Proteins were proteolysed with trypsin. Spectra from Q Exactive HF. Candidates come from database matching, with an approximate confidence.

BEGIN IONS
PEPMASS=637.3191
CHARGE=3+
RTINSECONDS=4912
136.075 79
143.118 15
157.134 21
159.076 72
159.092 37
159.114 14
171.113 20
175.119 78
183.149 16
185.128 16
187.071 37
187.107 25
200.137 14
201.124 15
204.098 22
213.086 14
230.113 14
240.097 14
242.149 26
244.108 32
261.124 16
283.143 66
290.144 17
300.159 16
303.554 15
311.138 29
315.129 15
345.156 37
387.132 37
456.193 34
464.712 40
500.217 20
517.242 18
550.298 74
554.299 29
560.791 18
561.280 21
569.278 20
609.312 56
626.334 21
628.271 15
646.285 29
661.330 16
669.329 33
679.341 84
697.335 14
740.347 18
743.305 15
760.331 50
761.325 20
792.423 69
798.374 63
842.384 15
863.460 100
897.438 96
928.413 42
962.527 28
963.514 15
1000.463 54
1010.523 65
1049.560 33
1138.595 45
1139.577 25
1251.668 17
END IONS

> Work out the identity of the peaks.
- 175.119: y1
- 554.299: y4
- 669.329: y5
- 798.374: y6
- 897.438: y7
- 1010.523: y8
- 1138.595: y9
- 1251.668: y10
- 626.334: y10²⁺
- 187.071: b2
- 315.129: b3
- 560.791: y9-H2O²⁺
- 561.280: y9-NH3²⁺
- 159.076: a2
- 345.156: int(TGW)
- 159.092: immonium W

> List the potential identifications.
DAQTGWIQIVEDLHER
Estimated confidence: 99%

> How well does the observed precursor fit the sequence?
Theoretical m/z = 637.3183, thus error = +1.3 ppm.

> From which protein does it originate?
RAB3 GTPase activating non-catalytic protein subunit 2 (RAB3GAP2, A0AAA9T768), residues 430 to 445.

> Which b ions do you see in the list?
b2 and b3.